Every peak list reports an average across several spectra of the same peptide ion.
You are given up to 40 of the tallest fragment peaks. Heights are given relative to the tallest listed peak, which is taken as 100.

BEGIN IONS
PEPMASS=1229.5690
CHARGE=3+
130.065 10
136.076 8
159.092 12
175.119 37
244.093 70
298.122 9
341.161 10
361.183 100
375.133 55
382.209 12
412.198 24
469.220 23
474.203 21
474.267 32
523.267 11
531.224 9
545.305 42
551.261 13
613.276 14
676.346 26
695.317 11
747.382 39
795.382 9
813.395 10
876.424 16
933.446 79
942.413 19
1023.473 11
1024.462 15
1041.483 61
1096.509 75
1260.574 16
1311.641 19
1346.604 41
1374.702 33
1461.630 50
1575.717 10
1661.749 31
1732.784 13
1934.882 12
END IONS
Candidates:
1) DQMVGPWQVPVANC(cam)AVTTASLDSYYGEAMAIGER | almost certain, 99%
Molecular formula: C159H244N42O53S3 | Calculated monoisotopic mass: 3685.6851 Da | Intensity explained: 86% | Bond coverage: 20 of 33 | Residues the ladder does not order: D1-Q2, P6-Q8, P10-V16, S20-L21, S23-Y24, G32-E33
Annotation:
ion	m/z
immonium Y	136.076
immonium W	159.092
y1	175.119
b2	244.093
internal GPW	341.161
y3	361.183
b3	375.133
internal PVAN	382.209
internal PWQ	412.198
internal GPWQ	469.220
b4	474.203
y4	474.267
b5	531.224
y5	545.305
internal PVANC(cam)A	613.276
y6	676.346
y7	747.382
y8	876.424
y9	933.446
b8	942.413
b9-H2O	1023.473
b9-NH3	1024.462
b9	1041.483
y10	1096.509
y12	1346.604
y13	1461.630
y15	1661.749
y16	1732.784
y18	1934.882

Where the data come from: Taxon: Escherichia coli. Fragmentation was carried out by HCD.